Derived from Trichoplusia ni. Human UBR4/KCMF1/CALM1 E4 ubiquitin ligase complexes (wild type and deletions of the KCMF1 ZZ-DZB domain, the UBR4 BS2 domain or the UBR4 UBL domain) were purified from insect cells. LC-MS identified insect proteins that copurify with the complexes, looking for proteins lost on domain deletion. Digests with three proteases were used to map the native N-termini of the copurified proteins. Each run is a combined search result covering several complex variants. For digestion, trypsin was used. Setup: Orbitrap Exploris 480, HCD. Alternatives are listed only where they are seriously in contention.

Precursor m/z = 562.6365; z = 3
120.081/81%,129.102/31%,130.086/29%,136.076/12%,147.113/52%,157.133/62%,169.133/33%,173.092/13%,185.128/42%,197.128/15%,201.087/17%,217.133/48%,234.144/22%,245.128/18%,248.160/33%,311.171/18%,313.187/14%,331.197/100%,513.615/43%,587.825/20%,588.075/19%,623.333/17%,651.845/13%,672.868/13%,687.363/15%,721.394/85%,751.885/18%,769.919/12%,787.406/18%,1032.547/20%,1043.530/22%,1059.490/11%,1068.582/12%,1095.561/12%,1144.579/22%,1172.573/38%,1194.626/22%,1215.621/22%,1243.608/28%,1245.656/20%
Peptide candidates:
1) FPPVNVWDREVVTK (confidence 99%)
Formula: C79H120N20O21 | Precursor error: -3.6 ppm | Explained intensity: 47% | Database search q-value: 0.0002 | Protein's organism: Trichoplusia ni | Measured neutral mass: 1684.888 Da | Order not fixed by the main ion series: N5-V6, W7-V12
Peaks accounted for:
- 120.081: F immonium
- 129.102: y1-H2O
- 130.086: y1-NH3
- 147.113: y1
- 217.133: a2
- 245.128: b2
- 248.160: y2
- 311.171: int. PVN
- 313.187: int. VNV
- 513.615: y13^3+
- 623.333: y10^2+
- 672.868: y11^2+
- 721.394: y12^2+
- 769.919: y13^2+
- 1032.547: y8
- 1245.656: y10